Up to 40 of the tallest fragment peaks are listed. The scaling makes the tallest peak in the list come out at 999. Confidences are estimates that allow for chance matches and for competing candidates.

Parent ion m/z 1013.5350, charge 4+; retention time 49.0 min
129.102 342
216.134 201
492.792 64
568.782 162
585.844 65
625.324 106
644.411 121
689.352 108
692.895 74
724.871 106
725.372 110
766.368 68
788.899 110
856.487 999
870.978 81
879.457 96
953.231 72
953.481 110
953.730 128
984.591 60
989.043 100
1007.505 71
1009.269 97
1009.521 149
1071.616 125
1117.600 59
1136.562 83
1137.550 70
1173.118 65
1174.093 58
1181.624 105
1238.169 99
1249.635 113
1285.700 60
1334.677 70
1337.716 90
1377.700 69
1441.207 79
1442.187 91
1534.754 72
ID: no reliable match
Measured neutral mass: 4050.111 Da

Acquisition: Sample: Mus musculus. Experimental condition: material: primary hepatocytes; genotype: overexpression of human CHCHD2 (adenovirus); extract: co-immunoprecipitation eluate. enzyme=trypsin. The mass spectrometer used for acquisition was Q Exactive HF.